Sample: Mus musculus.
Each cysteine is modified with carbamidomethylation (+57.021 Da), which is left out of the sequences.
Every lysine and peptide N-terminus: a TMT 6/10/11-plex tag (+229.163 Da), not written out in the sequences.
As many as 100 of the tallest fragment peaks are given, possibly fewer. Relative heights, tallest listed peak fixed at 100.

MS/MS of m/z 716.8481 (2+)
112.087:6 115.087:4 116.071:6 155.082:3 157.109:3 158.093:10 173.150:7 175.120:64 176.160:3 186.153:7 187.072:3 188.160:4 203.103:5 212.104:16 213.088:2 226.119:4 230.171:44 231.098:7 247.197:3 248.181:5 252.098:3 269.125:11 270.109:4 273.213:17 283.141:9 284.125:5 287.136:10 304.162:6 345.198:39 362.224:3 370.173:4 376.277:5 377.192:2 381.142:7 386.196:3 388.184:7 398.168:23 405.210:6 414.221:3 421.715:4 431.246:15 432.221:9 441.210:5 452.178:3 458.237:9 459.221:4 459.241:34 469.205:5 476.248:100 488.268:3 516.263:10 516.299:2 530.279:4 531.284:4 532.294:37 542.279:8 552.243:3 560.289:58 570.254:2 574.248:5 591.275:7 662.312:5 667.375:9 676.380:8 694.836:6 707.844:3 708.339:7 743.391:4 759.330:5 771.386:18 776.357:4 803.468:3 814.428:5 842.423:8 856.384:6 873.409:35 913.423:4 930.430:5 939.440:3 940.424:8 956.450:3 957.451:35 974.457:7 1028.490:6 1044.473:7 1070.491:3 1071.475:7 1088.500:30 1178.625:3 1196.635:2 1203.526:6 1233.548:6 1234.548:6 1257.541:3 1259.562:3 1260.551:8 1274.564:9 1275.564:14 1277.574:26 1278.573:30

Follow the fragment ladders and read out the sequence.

Precursor m/z 716.8481 at 2+ works out to 1431.682 Da neutral mass.

y ladder as read from the C-terminus, with water plus a proton (19.018) as the base:
y1 175.120: +156.102 = R
y2 304.162: +129.042 = E
y3 405.210: +101.048 = T
y4 476.248: +71.038 = A
y5 591.275: +115.027 = a mass that would fit D
y6 662.312: +71.037 = A
y7 776.357: +114.045 = N
y8 873.409: +97.052 = P
y9 974.457: +101.048 = T
y10 1088.500: +114.043 = N
Delta (MH+ - last y): 344.19 = D with the terminal +229.16

b series, read from the N-terminus, beginning at a proton (1.007):
b1 345.198: +344.191 = D with the terminal +229.16
b2 459.241: +114.043 = N
b3 560.289: +101.048 = T
b5 771.386: +211.097 = a gap that may be N + P (this step gives no order)
b6 842.423: +71.037 = A
b7 957.451: +115.028 = a mass that would fit D
b8 1028.490: +71.039 = A
What is left from the last b ion to MH+ less water: 386.19 = an open gap

That gives DNTPNA<115.028>ATER; these steps do not settle the rest.

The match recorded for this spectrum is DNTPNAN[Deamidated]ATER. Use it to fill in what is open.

- N[Deamidated]: calculated 115.027, observed 115.028
Total: 1431.679 Da calculated, 1431.682 Da from the precursor.

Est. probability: 99%
What each peak is: y4 = 476.248, y1 = 175.120, b3 = 560.289, tag ion = 230.171, b1 = 345.198, a3 = 532.294, b7 = 957.451, y8 = 873.409, b2 = 459.241, y10 = 1088.500, internal PNAN[Deamidated] = 398.168, b5 = 771.386, internal PN = 212.104, a2 = 431.246, y1-NH3 = 158.093, y2-NH3 = 287.136, internal PNA = 283.141, y4-H2O = 458.237, b3-H2O = 542.279, b7-NH3 = 940.424, b6 = 842.423, y9 = 974.457, internal TE = 231.098, p-NH3²⁺ = 708.339, y3-NH3 = 388.184, y10-NH3 = 1071.475, y5 = 591.275, y3 = 405.210, b8 = 1028.490, y2 = 304.162, y8-NH3 = 856.384, imm R-NH3 = 112.087, internal PNAN[Deamidated]A = 469.205, a6 = 814.428, y6 = 662.312, y7-NH3 = 759.330, internal TE-CO = 203.103, y5-NH3 = 574.248, a5 = 743.391, y7 = 776.357, y4-NH3 = 459.221, p-H2O²⁺ = 707.844, b7-H2O = 939.440, y9-H2O = 956.450, internal AN[Deamidated] = 187.072, y1-H2O = 157.109, y10-H2O = 1070.491, internal PNAN[Deamidated]AT = 570.254, internal TE-H2O = 213.088